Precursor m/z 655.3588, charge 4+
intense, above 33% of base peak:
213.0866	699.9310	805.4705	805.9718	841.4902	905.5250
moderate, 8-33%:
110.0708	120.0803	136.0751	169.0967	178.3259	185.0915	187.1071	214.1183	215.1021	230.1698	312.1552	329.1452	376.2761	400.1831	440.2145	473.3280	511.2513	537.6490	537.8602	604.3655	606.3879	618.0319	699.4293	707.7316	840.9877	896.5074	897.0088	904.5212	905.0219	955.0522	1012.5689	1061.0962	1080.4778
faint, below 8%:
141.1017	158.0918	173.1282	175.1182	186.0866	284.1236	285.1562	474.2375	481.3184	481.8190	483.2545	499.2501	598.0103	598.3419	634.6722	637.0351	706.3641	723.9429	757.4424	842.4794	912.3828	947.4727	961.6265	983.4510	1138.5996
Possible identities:
  VDVNAPDVQAPDWHLK(+229.16)MPK(+229.16) (confidence 0.99)
Formula: C113[13C]8H190N28[15N]2O32S; Share of listed intensity explained: 51%; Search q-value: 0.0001; From protein: Neuroblast differentiation-associated protein AHNAK (AHNAK, Q09666); Taxon: Homo sapiens; Order not shown by the fragments: V1-D2, V3-A5, P6-V8, P11-D12
Ion assignments: y1+ (376.2761), y2+ (473.3280), y3+ (604.3655), y4+ (961.6265), y4++ (481.3184), y5++ (537.8602), y6++ (606.3879), y7++ (699.4293), y9++ (805.4705), y10++ (840.9877), y11++ (905.0219), b2+ (215.1021), b5+ (499.2501), y11-NH3++ (896.5074), a2+ (187.1071), internal APD (284.1236), internal VNA (285.1562), internal PDV (312.1552), internal DVN (329.1452), internal DVNA (400.1831), internal PDVQ (440.2145), internal PDVQA (511.2513), imm. H (110.0708), cleaved tag (230.1698), y4++ M+1 (481.8190), y7++ M+1 (699.9310), y11-NH3++ M+1 (897.0088), y11++ M+1 (905.5250)

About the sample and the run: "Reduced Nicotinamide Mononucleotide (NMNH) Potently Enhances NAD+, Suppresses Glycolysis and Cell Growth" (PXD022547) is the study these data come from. The sample derives from Homo sapiens. Conditions of this sample: material: cultured cells. Digestion of the proteins employed trypsin. Run on Orbitrap Fusion Lumos, fragmented with HCD.